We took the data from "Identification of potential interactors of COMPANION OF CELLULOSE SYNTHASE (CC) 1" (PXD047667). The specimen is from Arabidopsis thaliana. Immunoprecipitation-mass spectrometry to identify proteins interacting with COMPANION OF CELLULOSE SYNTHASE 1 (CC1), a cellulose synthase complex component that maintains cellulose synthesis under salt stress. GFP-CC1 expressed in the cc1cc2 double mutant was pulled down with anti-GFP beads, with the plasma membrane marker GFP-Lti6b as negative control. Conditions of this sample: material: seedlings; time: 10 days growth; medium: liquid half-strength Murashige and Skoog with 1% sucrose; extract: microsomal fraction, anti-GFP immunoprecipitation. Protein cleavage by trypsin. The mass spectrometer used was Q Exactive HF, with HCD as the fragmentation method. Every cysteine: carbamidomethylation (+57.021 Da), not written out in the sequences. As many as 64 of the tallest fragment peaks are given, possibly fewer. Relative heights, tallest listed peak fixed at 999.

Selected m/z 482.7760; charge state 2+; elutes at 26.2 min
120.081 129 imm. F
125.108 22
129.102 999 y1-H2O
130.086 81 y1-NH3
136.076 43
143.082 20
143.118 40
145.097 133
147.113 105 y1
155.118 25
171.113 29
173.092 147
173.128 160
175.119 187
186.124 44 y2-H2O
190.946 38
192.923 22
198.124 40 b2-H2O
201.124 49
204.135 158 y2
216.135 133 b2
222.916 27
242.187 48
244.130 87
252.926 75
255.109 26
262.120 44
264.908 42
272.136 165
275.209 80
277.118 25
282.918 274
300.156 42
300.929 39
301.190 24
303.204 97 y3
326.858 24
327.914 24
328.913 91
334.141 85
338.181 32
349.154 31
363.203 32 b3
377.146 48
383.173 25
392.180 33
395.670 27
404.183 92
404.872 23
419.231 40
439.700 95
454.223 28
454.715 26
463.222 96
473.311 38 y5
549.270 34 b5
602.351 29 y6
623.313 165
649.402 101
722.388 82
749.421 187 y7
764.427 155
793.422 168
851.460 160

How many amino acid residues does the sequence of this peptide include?
Number of residues: 9.

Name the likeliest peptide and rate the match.
SKFEGLVGK
Confidence: 99%
Alternative assignments: none

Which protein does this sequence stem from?
Heat shock 70 kDa protein 9, mitochondrial (HSP70-9, Q8GUM2), residues 347 to 355; number of other genes with the same peptide: 1.

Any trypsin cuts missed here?
Missed sites: 1, after K2.

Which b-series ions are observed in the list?
b2, b3 and b5.